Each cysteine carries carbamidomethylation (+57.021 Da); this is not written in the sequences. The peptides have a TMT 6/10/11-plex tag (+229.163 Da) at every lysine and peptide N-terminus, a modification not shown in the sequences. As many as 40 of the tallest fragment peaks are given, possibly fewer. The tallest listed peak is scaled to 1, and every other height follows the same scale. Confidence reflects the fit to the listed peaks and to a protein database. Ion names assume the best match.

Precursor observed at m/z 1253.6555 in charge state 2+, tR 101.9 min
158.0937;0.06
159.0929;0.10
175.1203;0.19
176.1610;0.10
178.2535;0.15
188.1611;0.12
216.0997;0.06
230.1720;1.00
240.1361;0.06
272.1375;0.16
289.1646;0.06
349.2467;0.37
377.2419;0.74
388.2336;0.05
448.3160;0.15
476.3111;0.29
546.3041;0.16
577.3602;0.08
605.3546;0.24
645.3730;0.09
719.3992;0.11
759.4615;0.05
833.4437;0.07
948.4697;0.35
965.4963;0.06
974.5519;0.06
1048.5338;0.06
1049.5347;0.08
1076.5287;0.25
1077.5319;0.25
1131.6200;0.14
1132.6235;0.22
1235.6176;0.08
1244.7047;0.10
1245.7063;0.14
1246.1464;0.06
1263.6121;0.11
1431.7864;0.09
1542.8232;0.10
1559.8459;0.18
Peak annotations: {"y1-17": 158.0937, "Imm-W": 159.0929, "y1": 175.1203, "internal SQ": 216.0997, "tag ion": 230.1720, "y2-17": 272.1375, "y2": 289.1646, "a1": 349.2467, "b1": 377.2419, "y3": 388.2336, "a2": 448.3160, "b2": 476.3111, "y5": 546.3041, "a3": 577.3602, "b3": 605.3546, "y6": 645.3730, "b4": 719.3992, "b5": 833.4437, "b6": 948.4697, "a7": 1048.5338, "a7 iso1": 1049.5347, "b7": 1076.5287, "b7 iso1": 1077.5319, "y11": 1131.6200, "y12": 1244.7047, "y12 iso1": 1245.7063}
Interpretation: FVENNDQWLGTSQIVGTVNR
Confidence in the match: 0.99
Other candidates: -
Formula: C107[13C]4H173N30[15N]O35 | Cleavages seen: 14 of 19 | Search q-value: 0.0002 | Protein: Reductive dehalogenase (Dhaf_0713, B8FVZ1) | Location: 80-99 | Observed mass: 2505.296 Da

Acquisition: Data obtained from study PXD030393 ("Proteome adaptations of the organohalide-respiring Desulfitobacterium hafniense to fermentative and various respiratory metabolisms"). Sample origin: Desulfitobacterium hafniense DCB-2. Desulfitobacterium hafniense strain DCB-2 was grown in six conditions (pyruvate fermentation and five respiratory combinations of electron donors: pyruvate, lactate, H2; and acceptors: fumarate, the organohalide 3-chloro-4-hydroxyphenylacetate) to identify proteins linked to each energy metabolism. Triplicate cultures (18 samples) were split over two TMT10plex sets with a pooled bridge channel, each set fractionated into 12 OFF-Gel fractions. The protease used was trypsin. Recorded with HCD fragmentation (instrument: Orbitrap Fusion Lumos).